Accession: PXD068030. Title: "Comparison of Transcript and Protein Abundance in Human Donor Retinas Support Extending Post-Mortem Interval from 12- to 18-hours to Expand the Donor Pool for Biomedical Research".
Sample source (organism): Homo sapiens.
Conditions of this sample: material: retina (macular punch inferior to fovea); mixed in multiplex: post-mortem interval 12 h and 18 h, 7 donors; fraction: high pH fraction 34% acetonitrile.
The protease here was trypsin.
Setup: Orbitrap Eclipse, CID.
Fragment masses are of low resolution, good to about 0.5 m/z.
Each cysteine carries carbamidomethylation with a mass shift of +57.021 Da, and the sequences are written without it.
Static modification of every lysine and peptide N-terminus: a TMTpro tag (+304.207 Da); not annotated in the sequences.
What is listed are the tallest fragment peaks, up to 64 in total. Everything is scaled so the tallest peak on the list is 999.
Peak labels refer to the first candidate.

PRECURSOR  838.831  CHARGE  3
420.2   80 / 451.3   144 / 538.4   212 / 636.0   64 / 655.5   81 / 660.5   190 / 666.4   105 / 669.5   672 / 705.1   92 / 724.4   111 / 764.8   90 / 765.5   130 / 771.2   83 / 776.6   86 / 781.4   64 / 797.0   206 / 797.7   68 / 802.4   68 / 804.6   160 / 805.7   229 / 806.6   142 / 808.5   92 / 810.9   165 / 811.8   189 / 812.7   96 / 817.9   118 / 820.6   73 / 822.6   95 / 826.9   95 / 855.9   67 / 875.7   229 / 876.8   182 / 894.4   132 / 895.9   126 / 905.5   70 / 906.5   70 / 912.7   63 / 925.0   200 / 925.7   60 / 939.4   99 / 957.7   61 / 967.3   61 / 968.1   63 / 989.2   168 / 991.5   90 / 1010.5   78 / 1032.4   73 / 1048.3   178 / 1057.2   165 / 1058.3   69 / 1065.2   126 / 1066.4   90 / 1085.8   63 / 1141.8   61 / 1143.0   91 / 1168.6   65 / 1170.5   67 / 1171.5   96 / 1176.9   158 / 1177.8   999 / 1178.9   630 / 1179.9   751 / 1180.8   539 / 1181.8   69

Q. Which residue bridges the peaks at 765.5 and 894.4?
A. The difference is 128.9, which corresponds to glutamate (E), residue mass 129.0.

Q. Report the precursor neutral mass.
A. 2513.471 Da; that is (m/z − 1.00728) times 3.

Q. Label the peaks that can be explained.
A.
| m/z | ion |
|---|---|
| 420.2 | b1 |
| 451.3 | y1 |
| 538.4 | y2 |
| 660.5 | b7-H2O²⁺ |
| 666.4 | y3 |
| 669.5 | b7²⁺ |
| 765.5 | y4 |
| 804.6 | b5 |
| 805.7 | y8²⁺ |
| 855.9 | y9²⁺ |
| 875.7 | b10²⁺ |
| 894.4 | y5 |
| 905.5 | b6 |
| 912.7 | y10²⁺ |
| 925.0 | b11²⁺ |
| 989.2 | b12²⁺ |
| 991.5 | y12²⁺ |
| 1048.3 | y13²⁺ |
| 1177.8 | y7 |
| 1178.9 | y7 isotope |

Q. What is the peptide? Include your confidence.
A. DLSAITKPWEVQSK, almost certain, 99%

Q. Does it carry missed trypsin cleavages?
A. No missed sites.

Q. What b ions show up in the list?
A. b1, b5, b6, b7, b10, b11 and b12.